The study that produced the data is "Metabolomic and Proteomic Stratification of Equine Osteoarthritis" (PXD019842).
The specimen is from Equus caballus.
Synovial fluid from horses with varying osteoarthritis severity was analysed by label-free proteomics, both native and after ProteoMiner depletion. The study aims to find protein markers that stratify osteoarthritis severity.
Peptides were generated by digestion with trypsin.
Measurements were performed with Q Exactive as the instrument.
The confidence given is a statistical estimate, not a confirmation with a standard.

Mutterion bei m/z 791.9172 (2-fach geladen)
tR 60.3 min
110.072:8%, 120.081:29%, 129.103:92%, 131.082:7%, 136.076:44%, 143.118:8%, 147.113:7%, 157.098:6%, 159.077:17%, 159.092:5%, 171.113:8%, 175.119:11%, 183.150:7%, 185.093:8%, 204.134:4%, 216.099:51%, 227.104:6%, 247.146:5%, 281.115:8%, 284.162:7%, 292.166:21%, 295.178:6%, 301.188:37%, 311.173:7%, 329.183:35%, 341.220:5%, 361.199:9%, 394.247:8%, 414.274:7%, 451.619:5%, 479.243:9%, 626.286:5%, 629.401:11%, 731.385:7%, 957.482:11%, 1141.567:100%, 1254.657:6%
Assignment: SAGLIPSPELQEWR
Conf.: 0.99
Not ruled out: none
Mods: none
Calculated mass: 1581.8151 Da
Explained intensity: 55%
Cleavages seen: 8 of 13
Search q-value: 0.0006
Measured neutral mass: 1581.820 Da
Peptide ends: one end was not made by the enzyme
Residues whose order the peaks leave open: S1-A2, P6-S7, P8-E9, L10-E12
Ion assignments: y9+ (1141.567) | b3+ (216.099) | a4+ (301.188) | b4+ (329.183) | b2+ (159.077) | y7+ (957.482) | y1+ (175.119) | y7++ (479.243) | y2+ (361.199) | int(GL-CO) (143.118) | int(GL) (171.113) | int(PS) (185.093) | b4-H2O+ (311.173) | a2+ (131.082) | y5+ (731.385) | y10+ (1254.657) | int(PS-CO) (157.098) | int(PE) (227.104) | Imm-W (159.092)